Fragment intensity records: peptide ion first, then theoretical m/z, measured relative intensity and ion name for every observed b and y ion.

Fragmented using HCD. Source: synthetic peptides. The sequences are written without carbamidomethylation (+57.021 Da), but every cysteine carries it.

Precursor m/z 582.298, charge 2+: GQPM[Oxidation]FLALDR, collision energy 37
- 175.119 | 50 "y1"
- 186.087 | 32 "b2"
- 283.140 | 1 "b3"
- 290.146 | 5 "y2"
- 403.230 | 11 "y3"
- 474.267 | 40 "y4"
- 489.758 | 43 "y8(2+)"
- 587.351 | 41 "y5"
- 734.420 | 100 "y6"
- 881.455 | 21 "y7"
- 978.508 | 21 "y8"

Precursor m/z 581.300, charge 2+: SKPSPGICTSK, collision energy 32
- 147.113 | 2 "y1"
- 216.134 | 39 "b2"
- 234.145 | 2 "y2"
- 313.187 | 1 "b3"
- 381.694 | 21 "y7(2+)"
- 400.219 | 1 "b4"
- 425.210 | 3 "y8(2+)"
- 464.731 | 4 "b9(2+)"
- 473.737 | 57 "y9(2+)"
- 495.223 | 5 "y4"
- 537.784 | 5 "y10(2+)"
- 665.329 | 3 "y6"
- 762.381 | 50 "y7"
- 849.413 | 10 "y8"
- 928.456 | 5 "b9"
- 946.466 | 100 "y9"

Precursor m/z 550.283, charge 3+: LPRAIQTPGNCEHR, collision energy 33
- 156.593 | 2 "y2(2+)"
- 175.119 | 31 "y1"
- 211.144 | 4 "b2"
- 276.187 | 3 "b5(2+)"
- 301.129 | 3 "y4(2+)"
- 312.178 | 18 "y2"
- 340.216 | 10 "b6(2+)"
- 386.661 | 4 "y6(2+)"
- 390.740 | 3 "b7(2+)"
- 435.188 | 88 "y7(2+)"
- 438.282 | 7 "b4"
- 441.220 | 10 "y3"
- 485.712 | 5 "y8(2+)"
- 551.366 | 27 "b5"
- 601.251 | 17 "y4"
- 679.425 | 38 "b6"
- 715.294 | 17 "y5"
- 737.865 | 2 "b13(2+)"
- 768.378 | 15 "y13(2+)"
- 772.315 | 41 "y6"
- 780.473 | 33 "b7"
- 869.368 | 100 "y7"
- 970.416 | 12 "y8"

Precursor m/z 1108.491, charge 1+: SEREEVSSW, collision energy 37
- 205.097 | 34 "y1"
- 217.082 | 98 "b2"
- 292.129 | 29 "y2"
- 373.183 | 76 "b3"
- 502.226 | 39 "b4"
- 631.268 | 100 "b5"
- 892.416 | 71 "y7"
- 904.401 | 58 "b8"

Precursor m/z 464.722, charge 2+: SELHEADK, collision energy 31
- 147.113 | 39 "y1"
- 217.082 | 100 "b2"
- 262.140 | 18 "y2"
- 300.143 | 36 "y5(2+)"
- 330.166 | 5 "b3"
- 333.177 | 29 "y3"
- 356.685 | 54 "y6(2+)"
- 391.669 | 1 "b7(2+)"
- 421.206 | 9 "y7(2+)"
- 462.219 | 58 "y4"
- 467.225 | 22 "b4"
- 596.267 | 22 "b5"
- 599.278 | 98 "y5"
- 667.305 | 11 "b6"
- 712.362 | 77 "y6"
- 782.332 | 23 "b7"
- 841.405 | 6 "y7"

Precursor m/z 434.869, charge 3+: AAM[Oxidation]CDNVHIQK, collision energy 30
- 143.081 | 76 "b2"
- 147.113 | 73 "y1"
- 263.161 | 11 "y4(2+)"
- 275.171 | 43 "y2"
- 290.117 | 13 "b3"
- 312.695 | 9 "y5(2+)"
- 369.716 | 13 "y6(2+)"
- 388.255 | 42 "y3"
- 427.230 | 26 "y7(2+)"
- 507.245 | 100 "y8(2+)"
- 525.314 | 62 "y4"
- 580.763 | 88 "y9(2+)"
- 616.282 | 14 "y10(2+)"
- 624.383 | 12 "y5"
- 738.426 | 18 "y6"
- 853.453 | 42 "y7"
- 1013.483 | 38 "y8"

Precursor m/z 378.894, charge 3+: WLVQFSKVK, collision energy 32
- 147.113 | 57 "y1"
- 246.181 | 57 "y2"
- 300.171 | 30 "b2"
- 374.276 | 32 "y3"
- 399.239 | 30 "b3"
- 461.308 | 84 "y4"
- 608.377 | 100 "y5"
- 736.435 | 53 "y6"

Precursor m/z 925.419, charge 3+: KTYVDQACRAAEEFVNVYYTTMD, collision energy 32
- 134.045 | 2 "y1"
- 230.150 | 5 "b2"
- 265.085 | 49 "y2"
- 366.133 | 9 "y3"
- 467.181 | 8 "y4"
- 607.309 | 7 "b5"
- 630.244 | 3 "y5"
- 632.809 | 4 "b11(2+)"
- 697.330 | 9 "b12(2+)"
- 761.851 | 36 "b13(2+)"
- 806.404 | 4 "b7"
- 835.386 | 58 "b14(2+)"
- 884.920 | 42 "b15(2+)"
- 941.941 | 100 "b16(2+)"
- 966.435 | 5 "b8"
- 991.475 | 62 "b17(2+)"
- 1073.007 | 20 "b18(2+)"

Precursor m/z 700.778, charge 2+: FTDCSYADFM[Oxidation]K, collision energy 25
- 147.113 | 9 "y1"
- 249.123 | 57 "b2"
- 294.148 | 12 "y2"
- 441.217 | 23 "y3"
- 519.207 | 3 "y8(2+)"
- 524.181 | 13 "b4"
- 556.244 | 30 "y4"
- 576.720 | 25 "y9(2+)"
- 611.213 | 3 "b5"
- 627.244 | 9 "y10(2+)"
- 627.281 | 39 "y5"
- 774.276 | 4 "b6"
- 790.344 | 45 "y6"
- 845.313 | 2 "b7"
- 877.376 | 71 "y7"
- 960.340 | 5 "b8"
- 1037.407 | 1 "y8"
- 1107.409 | 2 "b9"
- 1152.434 | 100 "y9"
- 1253.481 | 20 "y10"

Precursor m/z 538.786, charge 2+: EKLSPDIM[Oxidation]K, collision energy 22
- 147.113 | 11 "y1"
- 258.145 | 24 "b2"
- 294.148 | 12 "y2"
- 310.160 | 1 "y5(2+)"
- 371.229 | 53 "b3"
- 407.232 | 28 "y3"
- 410.218 | 2 "y7(2+)"
- 458.261 | 22 "b4"
- 465.734 | 3 "b8(2+)"
- 474.265 | 39 "y8(2+)"
- 522.259 | 5 "y4"
- 555.314 | 6 "b5"
- 619.312 | 82 "y5"
- 670.341 | 17 "b6"
- 706.344 | 83 "y6"
- 783.425 | 3 "b7"
- 819.428 | 100 "y7"
- 930.460 | 5 "b8"

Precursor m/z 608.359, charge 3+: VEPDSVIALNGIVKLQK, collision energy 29
- 147.113 | 9 "y1"
- 229.118 | 29 "b2"
- 275.171 | 3 "y2"
- 326.171 | 4 "b3"
- 388.255 | 3 "y3"
- 393.266 | 3 "y7(2+)"
- 441.198 | 2 "b4"
- 450.287 | 4 "y8(2+)"
- 506.829 | 3 "y9(2+)"
- 516.350 | 5 "y4"
- 542.348 | 5 "y10(2+)"
- 598.890 | 16 "y11(2+)"
- 615.419 | 8 "y5"
- 648.424 | 5 "y12(2+)"
- 691.940 | 15 "y13(2+)"
- 728.503 | 2 "y6"
- 749.454 | 12 "y14(2+)"
- 785.524 | 8 "y7"
- 797.980 | 100 "y15(2+)"
- 899.567 | 11 "y8"
- 1012.651 | 7 "y9"
- 1083.688 | 13 "y10"
- 1196.772 | 5 "y11"

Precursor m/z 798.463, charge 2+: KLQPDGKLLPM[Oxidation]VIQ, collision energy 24
- 147.076 | 7 "y1"
- 242.186 | 4 "b2"
- 260.160 | 10 "y2"
- 359.229 | 2 "y3"
- 370.245 | 30 "b3"
- 467.298 | 1 "b4"
- 506.264 | 1 "y4"
- 582.325 | 8 "b5"
- 603.317 | 40 "y5"
- 613.844 | 2 "y11(2+)"
- 619.352 | 7 "b11(2+)"
- 639.346 | 1 "b6"
- 668.886 | 53 "b12(2+)"
- 677.874 | 5 "y12(2+)"
- 716.401 | 7 "y6"
- 725.429 | 100 "b13(2+)"
- 734.416 | 3 "y13(2+)"
- 767.441 | 4 "b7"
- 829.485 | 1 "y7"
- 880.525 | 4 "b8"
- 993.609 | 35 "b9"
- 1014.602 | 5 "y9"
- 1090.662 | 1 "b10"
- 1129.629 | 1 "y10"
- 1226.681 | 22 "y11"
- 1237.697 | 2 "b11"
- 1336.766 | 4 "b12"
- 1354.740 | 1 "y12"
- 1449.850 | 1 "b13"
- 1467.824 | 1 "y13"

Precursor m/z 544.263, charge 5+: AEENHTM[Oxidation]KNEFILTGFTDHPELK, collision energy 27
- 147.113 | 14 "y1"
- 201.087 | 28 "b2"
- 260.197 | 27 "y2"
- 312.179 | 4 "y5(2+)"
- 369.693 | 4 "y6(2+)"
- 382.193 | 10 "y10(3+)"
- 419.887 | 4 "y11(3+)"
- 420.217 | 12 "y7(2+)"
- 444.173 | 4 "b4"
- 449.859 | 14 "b11(3+)"
- 486.292 | 25 "y4"
- 487.554 | 4 "b12(3+)"
- 493.751 | 14 "y8(2+)"
- 522.261 | 66 "y9(2+)"
- 572.785 | 100 "y10(2+)"
- 600.751 | 15 "b10(2+)"
- 623.351 | 14 "y5"
- 629.327 | 54 "y11(2+)"
- 674.285 | 66 "b11(2+)"
- 685.869 | 14 "y12(2+)"
- 730.827 | 50 "b12(2+)"
- 738.378 | 15 "y6"
- 759.404 | 7 "y13(2+)"
- 787.369 | 8 "b13(2+)"
- 839.426 | 21 "y7"
- 986.494 | 6 "y8"
- 1043.516 | 9 "y9"
- 1144.563 | 4 "y10"